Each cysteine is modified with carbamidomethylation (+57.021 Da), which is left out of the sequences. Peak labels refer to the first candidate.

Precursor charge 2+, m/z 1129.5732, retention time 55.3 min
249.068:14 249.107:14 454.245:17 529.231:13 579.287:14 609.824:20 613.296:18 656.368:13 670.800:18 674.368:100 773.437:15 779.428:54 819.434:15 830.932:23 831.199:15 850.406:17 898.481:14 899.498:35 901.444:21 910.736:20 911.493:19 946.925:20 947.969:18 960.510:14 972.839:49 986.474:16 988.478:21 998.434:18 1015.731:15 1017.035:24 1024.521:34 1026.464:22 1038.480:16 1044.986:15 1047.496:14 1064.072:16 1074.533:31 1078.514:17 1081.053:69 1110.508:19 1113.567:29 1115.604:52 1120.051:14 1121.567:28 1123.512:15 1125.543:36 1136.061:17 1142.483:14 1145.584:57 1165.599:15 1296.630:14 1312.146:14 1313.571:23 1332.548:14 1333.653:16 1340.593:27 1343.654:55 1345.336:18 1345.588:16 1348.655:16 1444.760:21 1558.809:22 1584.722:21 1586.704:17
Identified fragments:
1074.533,y11
1145.584,y12 +A
1444.760,y15 +SLV
1558.809,y16 +N
1113.567,b11
Proposed peptides: {"QAAMQAVNSLVADGGTNIAEGLK": "60%"}
Observed mass: 2257.132 Da

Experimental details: Organism: Arabidopsis thaliana. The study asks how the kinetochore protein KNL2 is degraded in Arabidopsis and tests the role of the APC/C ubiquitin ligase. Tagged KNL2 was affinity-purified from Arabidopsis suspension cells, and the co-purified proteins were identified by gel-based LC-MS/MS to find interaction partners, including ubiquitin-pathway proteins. Sample details: extract: IgG bead affinity purification, in-gel tryptic digest. Proteins were proteolysed with trypsin. Acquisition was done on maXis.